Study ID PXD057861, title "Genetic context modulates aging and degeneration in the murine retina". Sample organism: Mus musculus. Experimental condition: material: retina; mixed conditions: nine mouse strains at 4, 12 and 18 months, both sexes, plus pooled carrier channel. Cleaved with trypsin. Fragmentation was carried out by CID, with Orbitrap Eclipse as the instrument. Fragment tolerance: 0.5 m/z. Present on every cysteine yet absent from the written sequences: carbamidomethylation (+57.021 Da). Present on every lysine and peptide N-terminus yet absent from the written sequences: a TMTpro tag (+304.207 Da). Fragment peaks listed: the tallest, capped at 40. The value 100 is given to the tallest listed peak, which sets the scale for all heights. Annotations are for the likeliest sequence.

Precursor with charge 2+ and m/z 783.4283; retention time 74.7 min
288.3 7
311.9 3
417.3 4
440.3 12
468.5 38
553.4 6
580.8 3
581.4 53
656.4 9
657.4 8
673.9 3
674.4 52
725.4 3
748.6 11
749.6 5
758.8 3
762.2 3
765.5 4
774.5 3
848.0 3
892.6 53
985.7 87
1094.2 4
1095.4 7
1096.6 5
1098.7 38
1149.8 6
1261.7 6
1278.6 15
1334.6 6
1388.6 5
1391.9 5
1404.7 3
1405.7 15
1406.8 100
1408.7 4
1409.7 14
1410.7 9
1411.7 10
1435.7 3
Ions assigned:
ion	m/z
y8	985.7
b5	892.6
b2	581.4
y5	674.4
y9	1098.7
b1	468.5
b8	1278.6
a1	440.3
y5-H2O	656.4
y2	288.3
b7	1149.8
b8-NH3	1261.7
a2	553.4
b9	1391.9
y3	417.3
precursor-H2O++	774.5
Hits: {"YIPVDQEELR": "very high"}
PTMs: only the fixed ones
Chemical formula: C64[13C]7H113N15[15N]2O22
Precursor error: -0.1 ppm
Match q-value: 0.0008
Protein's organism: Mus musculus
Precursor neutral mass: 1564.842 Da
Termini: one end was not made by the enzyme
Order not fixed by the main ion series: P3-D5, Q6-E7